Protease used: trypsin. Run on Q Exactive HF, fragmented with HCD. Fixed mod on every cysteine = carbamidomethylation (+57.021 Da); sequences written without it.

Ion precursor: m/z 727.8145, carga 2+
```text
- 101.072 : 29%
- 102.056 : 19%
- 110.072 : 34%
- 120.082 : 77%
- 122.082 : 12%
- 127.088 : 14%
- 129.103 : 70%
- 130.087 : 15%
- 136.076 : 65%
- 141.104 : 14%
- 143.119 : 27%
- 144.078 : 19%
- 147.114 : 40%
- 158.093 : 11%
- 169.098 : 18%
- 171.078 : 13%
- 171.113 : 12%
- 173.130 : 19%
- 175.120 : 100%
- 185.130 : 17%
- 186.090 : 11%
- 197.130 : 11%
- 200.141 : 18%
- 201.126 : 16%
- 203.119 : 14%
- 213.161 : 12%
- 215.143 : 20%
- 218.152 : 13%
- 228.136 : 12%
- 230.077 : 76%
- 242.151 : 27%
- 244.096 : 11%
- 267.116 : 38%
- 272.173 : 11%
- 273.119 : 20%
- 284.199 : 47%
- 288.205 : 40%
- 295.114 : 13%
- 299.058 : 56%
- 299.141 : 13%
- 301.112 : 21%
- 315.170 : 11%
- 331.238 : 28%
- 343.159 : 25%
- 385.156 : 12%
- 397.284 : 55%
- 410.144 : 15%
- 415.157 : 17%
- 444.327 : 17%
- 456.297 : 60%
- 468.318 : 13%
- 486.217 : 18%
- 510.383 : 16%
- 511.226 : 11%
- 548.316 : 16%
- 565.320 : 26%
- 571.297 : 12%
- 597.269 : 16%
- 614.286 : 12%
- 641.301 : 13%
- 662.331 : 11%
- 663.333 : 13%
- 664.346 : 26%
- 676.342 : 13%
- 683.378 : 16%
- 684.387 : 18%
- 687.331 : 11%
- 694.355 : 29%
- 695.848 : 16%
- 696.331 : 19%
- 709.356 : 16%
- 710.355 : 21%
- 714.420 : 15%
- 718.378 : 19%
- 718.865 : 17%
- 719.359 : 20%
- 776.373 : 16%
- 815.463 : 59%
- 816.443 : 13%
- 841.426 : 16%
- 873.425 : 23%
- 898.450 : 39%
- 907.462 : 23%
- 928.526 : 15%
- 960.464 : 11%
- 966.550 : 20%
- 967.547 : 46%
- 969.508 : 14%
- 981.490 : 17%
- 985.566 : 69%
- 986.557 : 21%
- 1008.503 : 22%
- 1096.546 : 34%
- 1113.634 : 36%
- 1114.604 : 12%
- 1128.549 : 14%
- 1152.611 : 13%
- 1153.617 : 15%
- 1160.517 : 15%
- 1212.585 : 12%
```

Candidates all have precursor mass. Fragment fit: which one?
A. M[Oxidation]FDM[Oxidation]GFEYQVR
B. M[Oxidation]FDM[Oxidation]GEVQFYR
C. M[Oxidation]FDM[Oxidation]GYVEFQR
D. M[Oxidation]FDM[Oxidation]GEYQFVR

It is A, M[Oxidation]FDM[Oxidation]GFEYQVR. The number of matched b and y ions is 8 for A, 6 for B, 6 for C and 6 for D.

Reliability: almost certain, 99%
Fragment annotation: y1 (175.120), immonium F (120.082), immonium Y (136.076), y7 (898.450), a2 (267.116), y5 (694.355), immonium Q (101.072), y4 (565.320), immonium E (102.056), y8-CH4SO (981.490), y6 (841.426), b3 (410.144), y9 (1160.517), b2 (295.114), y5-H2O (676.342), y1-NH3 (158.093)